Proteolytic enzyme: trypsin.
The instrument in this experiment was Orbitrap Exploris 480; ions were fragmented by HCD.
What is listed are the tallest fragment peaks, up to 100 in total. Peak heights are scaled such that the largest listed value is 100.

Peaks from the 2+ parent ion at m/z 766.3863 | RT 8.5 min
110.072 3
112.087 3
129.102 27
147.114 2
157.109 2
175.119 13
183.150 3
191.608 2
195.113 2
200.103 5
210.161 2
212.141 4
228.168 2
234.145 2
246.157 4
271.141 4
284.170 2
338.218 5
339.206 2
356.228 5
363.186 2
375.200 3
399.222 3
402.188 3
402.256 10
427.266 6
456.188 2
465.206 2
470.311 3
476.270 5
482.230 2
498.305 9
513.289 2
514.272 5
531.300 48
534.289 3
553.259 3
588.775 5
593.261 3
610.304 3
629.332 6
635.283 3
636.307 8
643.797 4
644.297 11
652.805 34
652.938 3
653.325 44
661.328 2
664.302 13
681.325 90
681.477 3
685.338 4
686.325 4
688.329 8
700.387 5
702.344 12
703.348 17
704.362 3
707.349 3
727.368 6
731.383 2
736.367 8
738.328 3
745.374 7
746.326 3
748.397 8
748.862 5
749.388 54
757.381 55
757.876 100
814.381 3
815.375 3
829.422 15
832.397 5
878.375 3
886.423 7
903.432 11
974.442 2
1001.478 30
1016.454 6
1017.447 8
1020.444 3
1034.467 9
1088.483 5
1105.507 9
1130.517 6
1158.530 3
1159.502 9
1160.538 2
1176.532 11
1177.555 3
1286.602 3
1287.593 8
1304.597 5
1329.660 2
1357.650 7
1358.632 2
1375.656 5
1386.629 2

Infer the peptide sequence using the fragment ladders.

Precursor neutral mass is 1530.758 Da (m/z 766.3863, charge state 2+).

From a start of water plus a proton (19.018), the y ions read from the C-terminal end:
y1 175.119: +156.101 = R
y2 246.157: +71.038 = A
y3 402.256: +156.099 = R
y4 531.300: +129.044 = E
y6 703.348: +172.048 = maybe D + G; order not shown
y7 832.397: +129.049 = E
y8 903.432: +71.035 = A
y9 1034.467: +131.035 = M
y10 1105.507: +71.040 = A
y11 1176.532: +71.025 = A
y12 1304.597: +128.065 = Q
How far from the last y ion to MH+? 227.17 = maybe K + V; order not shown

b series, reading in from the N-terminus, initial value a proton (1.007):
b2 228.168: +227.161 = maybe K + V; order not shown
b3 356.228: +128.060 = Q
b4 427.266: +71.038 = A
b5 498.305: +71.039 = A
b6 629.332: +131.027 = M
b7 700.387: +71.055 = A
b8 829.422: +129.035 = E
b10 1001.478: +172.056 = maybe D + G; order not shown
b11 1130.517: +129.039 = E
b12 1286.602: +156.085 = R
b13 1357.650: +71.048 = A
How far from the last b ion to MH+ minus water? 156.10 = R

Sequence with mass gaps: [227.161]QAAMAE[172.056]ERAR.

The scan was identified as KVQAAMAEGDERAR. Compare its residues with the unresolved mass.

- KV: calculated 227.163, observed 227.161
- GD: calculated 172.048, observed 172.056
The whole peptide comes to 1530.757 Da, against 1530.758 measured.

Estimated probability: 99%
Annotated peaks: 175.119 y1, 246.157 y2, 402.256 y3, 531.300 y4, 703.348 y6, 832.397 y7, 903.432 y8, 1034.467 y9, 1105.507 y10, 553.259 y10^2+, 1176.532 y11, 588.775 y11^2+, 1304.597 y12, 652.805 y12^2+, 702.344 y13^2+, 228.168 b2, 356.228 b3, 427.266 b4, 498.305 b5, 629.332 b6, 700.387 b7, 829.422 b8, 1001.478 b10, 1130.517 b11, 1286.602 b12, 1357.650 b13, 157.109 y1-H2O, 513.289 y4-H2O, 514.272 y4-NH3, 685.338 y6-H2O, 686.325 y6-NH3, 814.381 y7-H2O, 815.375 y7-NH3, 1016.454 y9-H2O, 1017.447 y9-NH3, 1088.483 y10-NH3, 1158.530 y11-H2O, 1159.502 y11-NH3, 1287.593 y12-NH3, 643.797 y12-H2O^2+, 644.297 y12-NH3^2+, 1386.629 y13-NH3, 210.161 b2-H2O, 338.218 b3-H2O, 339.206 b3-NH3, 470.311 a5, 1329.660 a13, 757.381 prec-H2O^2+, 757.876 prec-NH3^2+, 200.103 internal QA, 271.141 internal QAA, 112.087 immonium R-NH3